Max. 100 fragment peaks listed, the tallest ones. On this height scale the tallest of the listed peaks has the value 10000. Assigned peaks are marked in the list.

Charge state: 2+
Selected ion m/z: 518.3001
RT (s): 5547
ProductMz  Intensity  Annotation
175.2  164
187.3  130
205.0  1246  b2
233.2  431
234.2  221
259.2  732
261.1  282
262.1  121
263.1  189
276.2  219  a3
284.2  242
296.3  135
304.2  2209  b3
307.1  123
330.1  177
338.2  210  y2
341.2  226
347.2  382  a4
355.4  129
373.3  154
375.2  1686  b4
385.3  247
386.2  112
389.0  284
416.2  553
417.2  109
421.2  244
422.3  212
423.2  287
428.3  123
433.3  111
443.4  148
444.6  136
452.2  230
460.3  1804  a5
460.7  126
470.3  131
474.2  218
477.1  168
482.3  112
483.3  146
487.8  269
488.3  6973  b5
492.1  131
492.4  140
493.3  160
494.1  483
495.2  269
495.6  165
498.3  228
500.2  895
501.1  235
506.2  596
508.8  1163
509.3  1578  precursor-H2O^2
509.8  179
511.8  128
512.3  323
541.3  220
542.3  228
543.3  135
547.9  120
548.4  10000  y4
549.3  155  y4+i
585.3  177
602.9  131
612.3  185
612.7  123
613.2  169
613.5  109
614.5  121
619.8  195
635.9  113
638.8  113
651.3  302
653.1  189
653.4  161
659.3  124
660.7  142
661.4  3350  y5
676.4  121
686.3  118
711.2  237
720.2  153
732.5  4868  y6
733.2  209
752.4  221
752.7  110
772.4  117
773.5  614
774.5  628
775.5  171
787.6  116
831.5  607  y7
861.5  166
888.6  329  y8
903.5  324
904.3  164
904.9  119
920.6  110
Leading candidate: FGVALPLYR
Probability: 99%
Formula: C51H78N12O11
Theoretical neutral mass: 1034.5913 Da
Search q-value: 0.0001
Measured neutral mass: 1034.586 Da

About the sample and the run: Species of origin: Prymnesium parvum. Bottom-up label-free proteomics of the haptophyte alga Prymnesium parvum strain 12B1, aimed at finding tryptic peptides that confirm expression of the putative giant PKZILLA polyketide synthase proteins. One cell pellet was digested and injected three times as technical replicates. For digestion, trypsin was used. These are CID spectra acquired on Orbitrap Fusion. Fragment masses are of low resolution, good to about 0.5 m/z.